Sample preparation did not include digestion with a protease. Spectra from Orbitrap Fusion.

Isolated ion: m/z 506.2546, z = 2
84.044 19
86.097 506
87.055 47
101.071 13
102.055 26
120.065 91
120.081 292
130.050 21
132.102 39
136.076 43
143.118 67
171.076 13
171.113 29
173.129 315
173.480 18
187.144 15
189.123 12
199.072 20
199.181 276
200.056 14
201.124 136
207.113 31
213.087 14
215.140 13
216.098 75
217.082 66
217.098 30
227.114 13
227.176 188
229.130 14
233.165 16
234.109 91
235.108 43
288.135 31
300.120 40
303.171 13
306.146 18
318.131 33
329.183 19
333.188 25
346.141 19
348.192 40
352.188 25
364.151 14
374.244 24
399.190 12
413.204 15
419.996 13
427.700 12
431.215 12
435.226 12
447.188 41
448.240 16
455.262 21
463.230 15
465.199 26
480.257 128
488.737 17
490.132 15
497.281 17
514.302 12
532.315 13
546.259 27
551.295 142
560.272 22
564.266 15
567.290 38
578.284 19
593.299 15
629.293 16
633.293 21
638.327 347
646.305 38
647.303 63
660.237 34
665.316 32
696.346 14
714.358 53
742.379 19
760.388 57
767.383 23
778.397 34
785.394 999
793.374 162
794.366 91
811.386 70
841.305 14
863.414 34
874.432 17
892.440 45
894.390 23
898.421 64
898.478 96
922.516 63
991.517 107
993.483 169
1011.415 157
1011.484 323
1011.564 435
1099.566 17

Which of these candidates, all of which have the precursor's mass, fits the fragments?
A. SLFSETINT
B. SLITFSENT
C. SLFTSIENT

A

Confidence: very high
Peak annotations: {"y1": 120.065, "y2": 234.109, "y4": 448.240, "y7": 811.386, "b2": 201.124, "b3": 348.192, "b4": 435.226, "b5": 564.266, "b6": 665.316, "b7": 778.397, "b8": 892.440, "y1-H2O": 102.055, "y2-H2O": 216.098, "y2-NH3": 217.082, "y3-H2O": 329.183, "y4-NH3": 431.215, "y6-H2O": 646.305, "y7-H2O": 793.374, "y7-NH3": 794.366, "b5-H2O": 546.259, "b6-H2O": 647.303, "b7-H2O": 760.388, "b8-H2O": 874.432, "a2": 173.129, "int SET-H2O": 300.120, "int SET": 318.131, "int FSE-H2O": 346.141, "int FSE": 364.151, "int FSET": 465.199, "immonium E-H2O": 84.044, "immonium L/I": 86.097, "immonium N": 87.055, "immonium F": 120.081}
Apparently also in the isolation window: LLFSAFSRA (2+, m/z 506.29): b2 227.176, y3 333.188, b3 374.244, y4 480.257, b5 532.315, y5 551.295, y6 638.327, y7 785.394, y8 898.478, b8 922.516